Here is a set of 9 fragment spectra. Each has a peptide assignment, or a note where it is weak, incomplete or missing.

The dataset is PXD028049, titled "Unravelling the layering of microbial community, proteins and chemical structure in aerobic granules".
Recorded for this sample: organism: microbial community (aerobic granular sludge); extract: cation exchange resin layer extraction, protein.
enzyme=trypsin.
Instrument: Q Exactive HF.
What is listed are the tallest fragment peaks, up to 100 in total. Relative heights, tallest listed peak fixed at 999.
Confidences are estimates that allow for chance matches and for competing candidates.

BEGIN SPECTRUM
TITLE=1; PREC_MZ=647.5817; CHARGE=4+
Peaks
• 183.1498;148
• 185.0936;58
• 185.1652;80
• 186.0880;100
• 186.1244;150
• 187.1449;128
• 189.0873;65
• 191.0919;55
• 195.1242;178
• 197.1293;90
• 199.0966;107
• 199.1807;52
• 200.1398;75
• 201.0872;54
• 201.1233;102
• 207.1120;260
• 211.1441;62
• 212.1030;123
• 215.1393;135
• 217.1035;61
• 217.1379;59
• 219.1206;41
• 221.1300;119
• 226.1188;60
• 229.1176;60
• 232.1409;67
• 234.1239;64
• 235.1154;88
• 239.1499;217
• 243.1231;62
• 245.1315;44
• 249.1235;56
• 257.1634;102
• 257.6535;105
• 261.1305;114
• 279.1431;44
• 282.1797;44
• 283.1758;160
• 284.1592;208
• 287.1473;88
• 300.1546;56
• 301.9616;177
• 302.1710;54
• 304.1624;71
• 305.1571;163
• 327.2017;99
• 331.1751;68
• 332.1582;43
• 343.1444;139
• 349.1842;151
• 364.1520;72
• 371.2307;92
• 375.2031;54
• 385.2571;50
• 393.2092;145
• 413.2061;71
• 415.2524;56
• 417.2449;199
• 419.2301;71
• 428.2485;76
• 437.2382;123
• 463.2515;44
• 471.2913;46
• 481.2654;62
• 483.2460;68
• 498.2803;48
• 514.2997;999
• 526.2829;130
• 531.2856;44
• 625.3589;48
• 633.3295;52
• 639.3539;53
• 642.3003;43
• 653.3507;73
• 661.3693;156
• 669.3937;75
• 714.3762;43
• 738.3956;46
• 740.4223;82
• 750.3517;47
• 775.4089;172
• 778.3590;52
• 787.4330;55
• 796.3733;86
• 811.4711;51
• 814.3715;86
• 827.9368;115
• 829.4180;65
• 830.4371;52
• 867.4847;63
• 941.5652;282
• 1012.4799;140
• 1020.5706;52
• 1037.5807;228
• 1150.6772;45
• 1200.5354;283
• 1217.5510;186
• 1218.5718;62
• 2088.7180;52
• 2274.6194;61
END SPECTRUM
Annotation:
- 221.1300: a2
- 249.1235: b2
- 257.6535: y4(2+)
- 300.1546: int(VEA)
- 304.1624: y2
- 417.2449: y3
- 428.2485: int(KVEA)
- 514.2997: y4
- 633.3295: b5
- 661.3693: y5
- 775.4089: y6
- 829.4180: y7-17
- 1012.4799: b8
- 1200.5354: b10
Suggested sequence: TFLRDYTDGMKVEALANFPIER as its M+1 isotope
Reliability: 90%
Bonds covered: 9 of 21 | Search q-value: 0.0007

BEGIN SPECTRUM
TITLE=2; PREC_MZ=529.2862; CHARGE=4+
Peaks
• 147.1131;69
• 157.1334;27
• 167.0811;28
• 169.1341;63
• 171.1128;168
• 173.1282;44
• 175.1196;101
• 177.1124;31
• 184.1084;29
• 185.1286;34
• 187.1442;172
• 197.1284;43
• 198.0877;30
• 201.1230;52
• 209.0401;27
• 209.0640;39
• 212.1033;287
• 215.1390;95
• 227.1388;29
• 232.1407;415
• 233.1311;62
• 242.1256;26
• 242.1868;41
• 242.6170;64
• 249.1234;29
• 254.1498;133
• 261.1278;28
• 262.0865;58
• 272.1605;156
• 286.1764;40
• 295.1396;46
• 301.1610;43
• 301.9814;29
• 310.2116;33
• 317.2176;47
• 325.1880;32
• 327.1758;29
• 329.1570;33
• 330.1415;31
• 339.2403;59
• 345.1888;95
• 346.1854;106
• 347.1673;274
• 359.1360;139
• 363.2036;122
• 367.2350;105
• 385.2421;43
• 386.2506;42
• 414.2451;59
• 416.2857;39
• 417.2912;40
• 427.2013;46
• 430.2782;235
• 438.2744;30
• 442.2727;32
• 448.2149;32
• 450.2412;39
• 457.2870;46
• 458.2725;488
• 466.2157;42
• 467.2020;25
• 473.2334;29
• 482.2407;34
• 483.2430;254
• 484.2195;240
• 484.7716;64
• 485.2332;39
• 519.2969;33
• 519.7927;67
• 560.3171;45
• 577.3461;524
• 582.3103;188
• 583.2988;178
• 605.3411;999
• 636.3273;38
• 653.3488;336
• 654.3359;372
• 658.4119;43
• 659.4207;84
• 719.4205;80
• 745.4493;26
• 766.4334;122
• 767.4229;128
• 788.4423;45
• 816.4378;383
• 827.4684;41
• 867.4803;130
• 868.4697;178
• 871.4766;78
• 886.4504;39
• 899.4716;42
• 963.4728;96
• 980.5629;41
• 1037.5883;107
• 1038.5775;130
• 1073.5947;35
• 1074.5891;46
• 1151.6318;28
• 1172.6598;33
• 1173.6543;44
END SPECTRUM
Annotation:
- 157.1334: int(IA-28)
- 171.1128: int(IG)
- 175.1196: y1
- 184.1084: int(PN-28)
- 185.1286: int(IA)
- 187.1442: int(TI-28)
- 197.1284: int(TI-18)
- 212.1033: int(PN)
- 215.1390: int(TI)
- 232.1407: y2
- 233.1311: int(M(+15.99)I-28)
- 242.6170: y4(2+)
- 254.1498: int(GLT-18)
- 261.1278: int(M(+15.99)I)
- 262.0865: int(NM(+15.99))
- 272.1605: int(GLT)
- 286.1764: int(TIA)
- 327.1758: b3-18
- 329.1570: y3-18
- 330.1415: y3-17
- 345.1888: b3
- 347.1673: y3
- 385.2421: int(IGLT)
- 430.2782: a4
- 458.2725: b4
- 466.2157: y4-18
- 467.2020: y4-17
- 473.2334: b8-18(2+)
- 482.2407: b8(2+)
- 484.2195: y4
- 519.7927: y10(2+)
- 577.3461: a5
- 583.2988: y5
- 605.3411: b5
- 653.3488: y18(3+)
- 654.3359: y6
- 766.4334: b14(2+)
- 767.4229: y7
- 788.4423: a7
- 816.4378: b7
- 868.4697: y8
- 899.4716: b8-64
- 963.4728: b8
- 1038.5775: y10
Suggested sequence: RSTIFPNM(+15.99)IGLTIAVHN(+0.98)GR
Reliability: 95%
Bonds covered: 15 of 18 | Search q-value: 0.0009

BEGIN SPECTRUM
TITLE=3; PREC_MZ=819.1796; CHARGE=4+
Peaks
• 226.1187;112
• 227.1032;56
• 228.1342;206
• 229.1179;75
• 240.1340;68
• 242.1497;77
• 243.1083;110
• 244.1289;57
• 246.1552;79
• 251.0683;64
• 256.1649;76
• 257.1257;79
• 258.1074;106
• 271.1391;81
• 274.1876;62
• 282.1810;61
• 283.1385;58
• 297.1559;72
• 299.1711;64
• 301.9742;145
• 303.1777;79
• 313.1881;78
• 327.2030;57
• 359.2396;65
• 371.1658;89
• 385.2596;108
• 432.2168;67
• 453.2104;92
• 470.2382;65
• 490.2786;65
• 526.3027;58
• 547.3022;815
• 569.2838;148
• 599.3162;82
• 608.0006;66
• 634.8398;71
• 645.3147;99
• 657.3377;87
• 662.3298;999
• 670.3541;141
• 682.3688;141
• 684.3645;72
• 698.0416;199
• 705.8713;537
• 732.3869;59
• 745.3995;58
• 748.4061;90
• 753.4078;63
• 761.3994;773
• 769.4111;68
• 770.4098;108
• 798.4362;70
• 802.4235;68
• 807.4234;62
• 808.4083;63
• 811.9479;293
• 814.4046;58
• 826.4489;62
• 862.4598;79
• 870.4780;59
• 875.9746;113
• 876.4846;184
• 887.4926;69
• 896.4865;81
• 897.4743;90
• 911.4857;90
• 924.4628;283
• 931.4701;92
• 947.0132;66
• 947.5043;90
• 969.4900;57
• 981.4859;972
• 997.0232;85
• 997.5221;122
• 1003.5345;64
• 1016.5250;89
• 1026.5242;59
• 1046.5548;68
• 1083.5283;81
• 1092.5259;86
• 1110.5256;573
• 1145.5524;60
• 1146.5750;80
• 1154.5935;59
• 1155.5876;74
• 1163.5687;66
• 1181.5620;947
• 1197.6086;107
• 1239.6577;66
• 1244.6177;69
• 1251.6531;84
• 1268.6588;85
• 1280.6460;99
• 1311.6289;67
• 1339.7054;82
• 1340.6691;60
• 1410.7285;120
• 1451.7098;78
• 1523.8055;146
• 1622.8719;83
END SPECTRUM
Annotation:
- 228.1342: int(QV)
- 242.1497: int(VAA)
- 243.1083: int(AGN)
- 244.1289: int(DK)
- 246.1552: y2
- 256.1649: int(AAL)
- 257.1257: int(QAG)
- 258.1074: int(AEG)
- 271.1391: int(GNV)
- 299.1711: int(QVA)
- 313.1881: int(VAAA)
- 327.2030: int(AAAL)
- 359.2396: y3
- 371.1658: int(QAGN)
- 490.2786: y4
- 547.3022: y5
- 599.3162: b11(2+)
- 608.0006: b18(3+)
- 634.8398: b12(2+)
- 645.3147: y6-17
- 662.3298: y6
- 670.3541: b13(2+)
- 698.0416: b21(3+)
- 705.8713: b14(2+)
- 753.4078: b15-18(2+)
- 761.3994: y7
- 811.9479: b16(2+)
- 814.4046: b8
- 875.9746: b17(2+)
- 911.4857: b18(2+)
- 924.4628: y8
- 981.4859: y9
- 997.0232: b20(2+)
- 997.5221: b20(2+) iso1
- 1046.5548: b21(2+)
- 1092.5259: y10-18
- 1110.5256: y10
- 1163.5687: y11-18
- 1181.5620: y11
- 1197.6086: b11
- 1251.6531: b12-17
- 1268.6588: b12
- 1280.6460: y12
- 1339.7054: b13
- 1410.7285: b14
- 1451.7098: y14
- 1523.8055: b15
- 1622.8719: b16
Suggested sequence: AGDKEEAIRQVAAALVQAGNVAEGYVN(+0.98)GMLAR as its M+1 isotope
Reliability: 90%
Bonds covered: 20 of 31

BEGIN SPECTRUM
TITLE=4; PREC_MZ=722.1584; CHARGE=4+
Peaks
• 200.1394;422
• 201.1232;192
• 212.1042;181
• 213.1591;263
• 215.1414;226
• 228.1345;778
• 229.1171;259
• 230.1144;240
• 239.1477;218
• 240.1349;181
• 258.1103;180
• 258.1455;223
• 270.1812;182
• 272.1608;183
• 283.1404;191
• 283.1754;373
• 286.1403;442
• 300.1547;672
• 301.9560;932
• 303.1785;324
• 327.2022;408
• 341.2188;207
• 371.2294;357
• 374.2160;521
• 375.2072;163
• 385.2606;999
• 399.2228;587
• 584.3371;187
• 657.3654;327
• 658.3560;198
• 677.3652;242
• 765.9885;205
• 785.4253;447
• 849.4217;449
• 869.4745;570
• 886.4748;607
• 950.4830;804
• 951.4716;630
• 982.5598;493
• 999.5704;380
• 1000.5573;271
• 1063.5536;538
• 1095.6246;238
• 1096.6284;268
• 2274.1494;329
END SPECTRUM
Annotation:
- 270.1812: b3
- 286.1403: int(VGE)
- 300.1547: int(AVE)
- 303.1785: y2
- 327.2022: int(NLV)
- 341.2188: int(LIN)
- 371.2294: a4
- 374.2160: y3
- 399.2228: b4
- 657.3654: y6-64
- 785.4253: y7-64
- 849.4217: y7
- 869.4745: b8
- 886.4748: y8-64
- 950.4830: y8
- 982.5598: b9
- 1063.5536: y9
- 1095.6246: b10
- 1096.6284: b10 iso1
Suggested sequence: VAVEKVDQLINLVGELVITQSM(+15.99)LAQR as its M+3 isotope
Reliability: 85%
Bonds covered: 10 of 25 | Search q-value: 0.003

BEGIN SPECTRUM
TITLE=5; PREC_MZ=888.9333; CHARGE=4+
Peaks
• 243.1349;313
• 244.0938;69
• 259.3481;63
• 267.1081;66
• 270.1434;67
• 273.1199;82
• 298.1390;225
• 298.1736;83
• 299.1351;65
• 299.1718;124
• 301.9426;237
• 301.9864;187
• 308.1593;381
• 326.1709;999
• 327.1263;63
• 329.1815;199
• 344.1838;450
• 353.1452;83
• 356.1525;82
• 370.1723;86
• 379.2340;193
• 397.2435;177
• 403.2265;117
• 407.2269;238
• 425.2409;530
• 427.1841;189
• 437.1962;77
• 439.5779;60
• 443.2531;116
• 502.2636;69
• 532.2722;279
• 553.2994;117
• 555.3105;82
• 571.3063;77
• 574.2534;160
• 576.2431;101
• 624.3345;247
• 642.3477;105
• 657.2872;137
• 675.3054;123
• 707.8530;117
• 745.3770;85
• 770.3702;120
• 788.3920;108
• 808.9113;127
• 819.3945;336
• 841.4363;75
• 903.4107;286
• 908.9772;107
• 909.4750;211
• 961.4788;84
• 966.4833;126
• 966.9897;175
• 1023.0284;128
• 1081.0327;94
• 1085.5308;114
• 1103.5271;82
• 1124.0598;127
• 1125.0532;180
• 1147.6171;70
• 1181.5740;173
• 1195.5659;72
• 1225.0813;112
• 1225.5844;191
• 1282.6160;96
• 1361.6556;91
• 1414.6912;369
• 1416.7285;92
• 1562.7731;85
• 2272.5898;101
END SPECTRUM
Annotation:
- 243.1349: b2
- 244.0938: int(QD)
- 273.1199: y2-17
- 299.1718: int(VQA)
- 326.1709: b3-18
- 329.1815: int(TVQ)
- 344.1838: b3
- 403.2265: y3
- 425.2409: b4-18
- 443.2531: b4
- 502.2636: y8(2+)
- 532.2722: y4
- 553.2994: b5-18
- 571.3063: b5
- 624.3345: b6-18
- 642.3477: b6
- 808.9113: y13(2+)
- 908.9772: y15(2+)
- 909.4750: y15(2+) iso1
- 966.4833: y16(2+)
- 966.9897: y16(2+) iso1
- 1023.0284: y17(2+)
- 1085.5308: b11-17
- 1103.5271: y30(3+)
- 1124.0598: y19(2+)
- 1181.5740: y20(2+)
- 1225.0813: y21(2+)
- 1225.5844: y21(2+) iso1
Suggested sequence: ELTVQASTGTNSDSDLDSIQDEIKSRLDEIDR as its M+2 isotope
Reliability: 65%
Also possible: ELTVQASTGTN(+0.98)SDSDLDSIQDEIKSRLDEIDR as its M+1 isotope (25%)

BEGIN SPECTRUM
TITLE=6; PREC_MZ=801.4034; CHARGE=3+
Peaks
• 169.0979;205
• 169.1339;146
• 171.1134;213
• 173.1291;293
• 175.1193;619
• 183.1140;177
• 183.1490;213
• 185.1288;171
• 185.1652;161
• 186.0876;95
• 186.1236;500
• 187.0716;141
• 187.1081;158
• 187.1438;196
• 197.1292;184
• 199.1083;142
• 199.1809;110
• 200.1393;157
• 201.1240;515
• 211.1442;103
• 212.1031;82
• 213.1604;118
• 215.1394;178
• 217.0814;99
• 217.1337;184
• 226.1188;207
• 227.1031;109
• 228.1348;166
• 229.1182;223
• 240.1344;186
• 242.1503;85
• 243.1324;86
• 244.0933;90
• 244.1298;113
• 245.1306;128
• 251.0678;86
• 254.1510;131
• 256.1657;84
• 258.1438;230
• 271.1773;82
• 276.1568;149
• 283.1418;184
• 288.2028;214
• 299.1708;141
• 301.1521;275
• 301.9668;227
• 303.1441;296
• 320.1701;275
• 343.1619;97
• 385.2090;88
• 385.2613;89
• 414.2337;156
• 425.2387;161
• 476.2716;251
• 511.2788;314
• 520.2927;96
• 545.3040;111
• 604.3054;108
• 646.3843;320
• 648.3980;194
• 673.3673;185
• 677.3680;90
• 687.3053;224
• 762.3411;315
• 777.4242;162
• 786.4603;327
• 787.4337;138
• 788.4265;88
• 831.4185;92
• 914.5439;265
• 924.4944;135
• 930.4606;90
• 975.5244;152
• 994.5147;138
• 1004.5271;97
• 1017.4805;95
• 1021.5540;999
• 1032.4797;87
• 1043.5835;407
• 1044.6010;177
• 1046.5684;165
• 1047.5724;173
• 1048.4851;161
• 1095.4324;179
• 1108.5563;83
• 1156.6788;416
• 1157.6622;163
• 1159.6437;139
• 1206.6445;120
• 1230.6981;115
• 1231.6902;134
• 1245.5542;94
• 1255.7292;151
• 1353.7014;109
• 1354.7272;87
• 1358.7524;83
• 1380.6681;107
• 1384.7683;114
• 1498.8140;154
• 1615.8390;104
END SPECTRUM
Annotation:
- 173.1291: a2
- 175.1193: y1
- 183.1140: b2-18
- 201.1240: b2
- 511.2788: y8(2+)
- 520.2927: y4
- 648.3980: y5
- 677.3680: y11(2+)
- 687.3053: b6
- 777.4242: y6
- 924.4944: y7
- 1004.5271: y8-17
- 1021.5540: y8
- 1048.4851: b9
- 1206.6445: y10
- 1380.6681: b12
- 1615.8390: y13
Suggested sequence: VTYGEHVFDFGKPFEKLTMR as its M+1 isotope
Reliability: 98%
Bonds covered: 11 of 19 | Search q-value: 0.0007

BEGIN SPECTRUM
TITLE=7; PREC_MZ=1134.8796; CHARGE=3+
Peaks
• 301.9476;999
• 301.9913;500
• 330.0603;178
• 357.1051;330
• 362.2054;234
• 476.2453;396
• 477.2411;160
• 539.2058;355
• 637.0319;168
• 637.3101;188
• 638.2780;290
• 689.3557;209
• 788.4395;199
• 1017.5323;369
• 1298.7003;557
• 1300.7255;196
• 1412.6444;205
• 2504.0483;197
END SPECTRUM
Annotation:
- 357.1051: b4-18
- 362.2054: y4
- 476.2453: y5
- 689.3557: y7
- 1017.5323: y11
- 1298.7003: y14
Suggested sequence: DN(+0.98)GSVTVAGYASATDTNKDYAPAIGTAVNVNSAGK as its M+2 isotope
Reliability: 60%

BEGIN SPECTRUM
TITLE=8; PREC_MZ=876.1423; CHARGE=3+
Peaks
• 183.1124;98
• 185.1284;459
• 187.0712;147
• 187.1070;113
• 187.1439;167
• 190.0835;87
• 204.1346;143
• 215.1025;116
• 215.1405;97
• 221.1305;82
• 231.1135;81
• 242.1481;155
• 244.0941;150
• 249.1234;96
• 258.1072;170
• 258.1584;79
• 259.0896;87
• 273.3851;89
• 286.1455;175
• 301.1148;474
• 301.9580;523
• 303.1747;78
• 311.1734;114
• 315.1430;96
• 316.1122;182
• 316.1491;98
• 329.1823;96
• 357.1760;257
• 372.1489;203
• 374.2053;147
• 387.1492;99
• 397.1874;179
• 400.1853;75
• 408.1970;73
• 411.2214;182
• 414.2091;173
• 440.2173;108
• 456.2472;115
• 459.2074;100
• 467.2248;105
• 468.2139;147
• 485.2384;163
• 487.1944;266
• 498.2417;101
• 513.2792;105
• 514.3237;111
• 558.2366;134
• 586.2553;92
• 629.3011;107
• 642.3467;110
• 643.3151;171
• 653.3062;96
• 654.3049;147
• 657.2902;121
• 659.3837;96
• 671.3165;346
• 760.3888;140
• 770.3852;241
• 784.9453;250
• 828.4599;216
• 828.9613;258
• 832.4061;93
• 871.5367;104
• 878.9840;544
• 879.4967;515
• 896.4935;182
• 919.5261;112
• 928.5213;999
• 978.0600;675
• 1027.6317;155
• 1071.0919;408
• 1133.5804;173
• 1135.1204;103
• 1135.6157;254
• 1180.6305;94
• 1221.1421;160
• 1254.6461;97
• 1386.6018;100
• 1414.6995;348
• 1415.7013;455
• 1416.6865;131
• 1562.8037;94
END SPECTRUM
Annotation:
- 185.1284: b2
- 187.1070: int(VS)
- 242.1481: b3
- 244.0941: int(DQ)
- 286.1455: y2-17
- 301.1148: int(GDQ)
- 303.1747: y2
- 315.1430: int(QW)
- 329.1823: a4
- 357.1760: b4
- 372.1489: int(QAGD)
- 467.2248: b5-18
- 468.2139: b5-17
- 485.2384: b5
- 487.1944: int(GDQW)
- 513.2792: int(QWVV)
- 514.3237: y9(2+)
- 642.3467: y6-17
- 643.3151: a6
- 653.3062: b6-18
- 654.3049: b6-18 iso1
- 659.3837: y6
- 671.3165: b6
- 770.3852: b7
- 784.9453: y15(2+)
- 828.4599: y16(2+)
- 828.9613: y16(2+) iso1
- 871.5367: y8
- 878.9840: y17(2+)
- 919.5261: y18-18(2+)
- 928.5213: y18(2+)
- 978.0600: y19(2+)
- 1027.6317: y9
- 1071.0919: y20(2+)
- 1135.1204: y21(2+)
- 1135.6157: y21(2+) iso1
- 1221.1421: y23(2+)
Suggested sequence: AIGDQWVVTSGLQAGDRVIVSGLQR as its M+1 isotope
Reliability: 99%
Bonds covered: 13 of 24 | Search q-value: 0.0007

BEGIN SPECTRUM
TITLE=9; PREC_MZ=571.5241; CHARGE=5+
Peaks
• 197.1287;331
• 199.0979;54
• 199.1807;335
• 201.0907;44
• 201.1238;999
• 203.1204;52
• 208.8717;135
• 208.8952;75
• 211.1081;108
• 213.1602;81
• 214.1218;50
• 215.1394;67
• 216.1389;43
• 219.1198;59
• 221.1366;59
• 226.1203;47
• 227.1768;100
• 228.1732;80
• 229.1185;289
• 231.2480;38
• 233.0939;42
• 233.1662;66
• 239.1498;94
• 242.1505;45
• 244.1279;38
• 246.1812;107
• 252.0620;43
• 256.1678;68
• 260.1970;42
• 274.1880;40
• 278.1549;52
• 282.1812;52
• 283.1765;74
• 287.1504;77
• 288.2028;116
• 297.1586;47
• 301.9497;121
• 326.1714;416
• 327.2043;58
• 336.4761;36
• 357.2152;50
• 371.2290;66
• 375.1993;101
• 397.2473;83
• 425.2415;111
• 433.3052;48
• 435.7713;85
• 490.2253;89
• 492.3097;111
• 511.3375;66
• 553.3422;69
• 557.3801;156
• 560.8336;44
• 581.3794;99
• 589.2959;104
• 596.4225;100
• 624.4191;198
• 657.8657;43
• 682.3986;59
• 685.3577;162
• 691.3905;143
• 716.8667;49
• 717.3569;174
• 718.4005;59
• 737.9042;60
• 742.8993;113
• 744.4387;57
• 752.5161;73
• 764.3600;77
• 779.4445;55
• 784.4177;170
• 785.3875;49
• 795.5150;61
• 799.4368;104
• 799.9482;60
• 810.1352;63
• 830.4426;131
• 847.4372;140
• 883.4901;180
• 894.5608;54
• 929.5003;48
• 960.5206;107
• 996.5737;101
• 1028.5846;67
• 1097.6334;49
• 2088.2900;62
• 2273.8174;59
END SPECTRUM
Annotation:
- 201.1238: a2
- 211.1081: b2-18
- 229.1185: b2
- 326.1714: b3
- 327.2043: int(LNV)
- 357.2152: int(EVK)
- 397.2473: a4
- 425.2415: b4
- 435.7713: y7(2+)
- 492.3097: y8(2+)
- 560.8336: y9(2+)
- 691.3905: y18(3+)
- 737.9042: y13-17(2+)
- 810.1352: y21(3+)
Suggested sequence: EVPVEVKPEVRVEGGQHLNVNVLRR as its M+1 isotope
Reliability: 90%
Bonds covered: 7 of 24 | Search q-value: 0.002